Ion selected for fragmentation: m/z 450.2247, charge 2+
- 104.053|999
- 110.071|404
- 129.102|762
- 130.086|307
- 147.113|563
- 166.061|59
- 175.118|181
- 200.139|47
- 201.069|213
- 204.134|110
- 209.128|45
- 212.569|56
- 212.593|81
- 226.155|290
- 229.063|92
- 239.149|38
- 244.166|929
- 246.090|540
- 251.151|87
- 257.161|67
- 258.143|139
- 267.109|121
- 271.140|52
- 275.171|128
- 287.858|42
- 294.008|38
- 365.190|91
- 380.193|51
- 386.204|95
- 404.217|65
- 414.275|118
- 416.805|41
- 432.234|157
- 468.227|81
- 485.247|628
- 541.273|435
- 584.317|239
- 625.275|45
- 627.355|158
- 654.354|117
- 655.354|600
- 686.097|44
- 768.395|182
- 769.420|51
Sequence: MNIHEQK (99%)
Mods: none
Theoretical neutral mass: 898.4331 Da
Precursor mass error: +2.0 ppm
Intensity explained: 56%
Cleavages seen: 6 of 6
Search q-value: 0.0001
From protein: Uncharacterized protein YwdA (ywdA, P39609)
Taxon: Bacillus subtilis
Precursor neutral mass: 898.435 Da
Residues the ladder does not order: none
Labelled peaks:
- 104.053|999 Imm-M
- 110.071|404 Imm-H
- 129.102|762 y(1)-18
- 130.086|307 y(1)-17
- 147.113|563 y(1)
- 166.061|59 n/a
- 175.118|181 n/a
- 200.139|47 n/a
- 201.069|213 n/a
- 204.134|110 n/a
- 209.128|45 n/a
- 212.569|56 n/a
- 212.593|81 n/a
- 226.155|290 n/a
- 229.063|92 b(2)-17
- 239.149|38 n/a
- 244.166|929 n/a
- 246.090|540 b(2)
- 251.151|87 internal IH
- 257.161|67 y(2)-18
- 258.143|139 y(2)-17
- 267.109|121 internal HE
- 271.140|52 y(4)^2
- 275.171|128 y(2)
- 287.858|42 n/a
- 294.008|38 n/a
- 365.190|91 internal NIH
- 380.193|51 internal IHE
- 386.204|95 y(3)-18
- 404.217|65 y(3)
- 414.275|118 n/a
- 416.805|41 n/a
- 432.234|157 n/a
- 468.227|81 n/a
- 485.247|628 n/a
- 541.273|435 y(4)
- 584.317|239 n/a
- 625.275|45 b(5)
- 627.355|158 n/a
- 654.354|117 y(5)
- 655.354|600 n/a
- 686.097|44 n/a
- 768.395|182 y(6)
- 769.420|51 n/a

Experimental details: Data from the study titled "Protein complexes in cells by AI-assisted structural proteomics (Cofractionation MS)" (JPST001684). The sample originates from Bacillus subtilis subsp. subtilis str. 168. Recorded for this sample: strain: 168. Cleaved with trypsin. The experiment used Q Exactive as its mass spectrometer.